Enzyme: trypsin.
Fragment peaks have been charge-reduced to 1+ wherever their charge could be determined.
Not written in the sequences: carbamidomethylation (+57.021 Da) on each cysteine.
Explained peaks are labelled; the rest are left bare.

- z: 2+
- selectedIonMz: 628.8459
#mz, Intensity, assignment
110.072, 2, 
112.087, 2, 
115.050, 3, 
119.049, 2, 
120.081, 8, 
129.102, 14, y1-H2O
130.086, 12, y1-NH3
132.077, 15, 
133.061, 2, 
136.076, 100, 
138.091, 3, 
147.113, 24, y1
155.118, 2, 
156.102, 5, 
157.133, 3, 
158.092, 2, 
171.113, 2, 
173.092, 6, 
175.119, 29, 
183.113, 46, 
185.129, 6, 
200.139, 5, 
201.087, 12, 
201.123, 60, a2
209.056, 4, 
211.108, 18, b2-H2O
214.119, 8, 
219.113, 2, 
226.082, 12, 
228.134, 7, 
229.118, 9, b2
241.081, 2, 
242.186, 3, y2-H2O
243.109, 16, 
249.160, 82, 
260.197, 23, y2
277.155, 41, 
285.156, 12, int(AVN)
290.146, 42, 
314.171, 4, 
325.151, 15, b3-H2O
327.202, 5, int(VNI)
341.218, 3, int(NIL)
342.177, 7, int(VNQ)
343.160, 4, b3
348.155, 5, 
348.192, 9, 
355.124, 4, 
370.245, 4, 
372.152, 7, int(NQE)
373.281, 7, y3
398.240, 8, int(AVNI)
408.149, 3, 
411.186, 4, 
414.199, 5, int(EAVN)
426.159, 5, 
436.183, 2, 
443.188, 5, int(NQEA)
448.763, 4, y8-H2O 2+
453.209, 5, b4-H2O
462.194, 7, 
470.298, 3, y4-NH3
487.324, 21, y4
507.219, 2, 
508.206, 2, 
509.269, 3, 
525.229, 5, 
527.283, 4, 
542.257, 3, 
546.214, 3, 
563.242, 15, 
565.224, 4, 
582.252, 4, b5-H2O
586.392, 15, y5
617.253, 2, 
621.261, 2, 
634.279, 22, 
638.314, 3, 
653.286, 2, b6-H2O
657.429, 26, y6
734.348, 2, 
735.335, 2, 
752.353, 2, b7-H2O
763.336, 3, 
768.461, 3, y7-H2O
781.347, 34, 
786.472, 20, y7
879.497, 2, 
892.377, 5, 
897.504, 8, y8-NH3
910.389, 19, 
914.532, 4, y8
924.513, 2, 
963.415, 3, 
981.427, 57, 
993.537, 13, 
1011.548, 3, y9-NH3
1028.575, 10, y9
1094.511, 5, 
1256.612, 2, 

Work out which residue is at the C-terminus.
It is lysine (K).

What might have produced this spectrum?
EVNQEAVNILK [very high, 99%]

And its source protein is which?
Trifunctional enzyme subunit alpha, mitochondrial (SFRICE_012234, A0A2H1WAM2, Spodoptera frugiperda), residues 1081 to 1091; number of other genes with the same peptide: 1.

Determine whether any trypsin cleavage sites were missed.
Count: 0.

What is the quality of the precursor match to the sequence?
Computed m/z 628.8459, giving 0.0 ppm error.